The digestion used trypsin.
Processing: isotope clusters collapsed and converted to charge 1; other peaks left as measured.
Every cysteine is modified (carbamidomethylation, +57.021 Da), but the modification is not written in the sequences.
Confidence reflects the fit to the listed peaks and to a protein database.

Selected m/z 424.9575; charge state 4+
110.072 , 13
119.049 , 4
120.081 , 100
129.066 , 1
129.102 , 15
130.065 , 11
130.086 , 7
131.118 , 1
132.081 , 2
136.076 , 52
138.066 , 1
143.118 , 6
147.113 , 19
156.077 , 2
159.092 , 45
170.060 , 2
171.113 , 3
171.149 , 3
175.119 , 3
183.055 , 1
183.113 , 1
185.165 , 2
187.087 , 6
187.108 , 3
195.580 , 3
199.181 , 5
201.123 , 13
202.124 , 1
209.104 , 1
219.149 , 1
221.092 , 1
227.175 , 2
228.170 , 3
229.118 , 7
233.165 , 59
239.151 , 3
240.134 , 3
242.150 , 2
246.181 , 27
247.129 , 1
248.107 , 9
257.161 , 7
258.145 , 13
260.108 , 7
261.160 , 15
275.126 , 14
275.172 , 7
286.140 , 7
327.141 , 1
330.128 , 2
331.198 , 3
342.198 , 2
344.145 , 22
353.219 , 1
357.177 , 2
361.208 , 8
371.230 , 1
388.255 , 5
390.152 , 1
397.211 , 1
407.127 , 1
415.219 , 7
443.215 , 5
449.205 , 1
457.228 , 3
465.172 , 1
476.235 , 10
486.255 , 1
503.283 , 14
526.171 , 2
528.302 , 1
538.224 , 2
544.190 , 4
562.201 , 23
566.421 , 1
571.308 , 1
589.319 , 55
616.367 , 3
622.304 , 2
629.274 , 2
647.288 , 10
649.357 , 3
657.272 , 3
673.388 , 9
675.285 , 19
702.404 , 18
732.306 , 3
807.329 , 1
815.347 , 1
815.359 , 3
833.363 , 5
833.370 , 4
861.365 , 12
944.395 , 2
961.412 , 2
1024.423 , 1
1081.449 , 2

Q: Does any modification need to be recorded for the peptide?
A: Yes; deamidation on N3.

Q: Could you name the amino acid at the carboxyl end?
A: Residue: lysine (K).

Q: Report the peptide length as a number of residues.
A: Residue count: 14.

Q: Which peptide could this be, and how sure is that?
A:
1. HHN(deam)GDIWYGIDIQK (99%)

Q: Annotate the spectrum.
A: y1 at 147.11, y2 at 275.17, y3 at 388.26, y4 at 503.28, y5 at 616.37, y6 at 673.39, b2 at 275.13, b2^2 at 138.07, b3 at 390.15, b3^2 at 195.58, b5 at 562.20, b6 at 675.29, b7 at 861.37, b8 at 1024.42, b9 at 1081.45, y1-18 at 129.10, y1-17 at 130.09, y2-18 at 257.16, y2-17 at 258.15, y3-17 at 371.23, y4-17 at 486.26, b5-18 at 544.19, b6-18 at 657.27, a2 at 247.13, a6 at 647.29, a7 at 833.37, internal GDI at 286.14, internal DIQ at 357.18, internal YGID at 449.21, imm H at 110.07, imm Y at 136.08, imm W at 159.09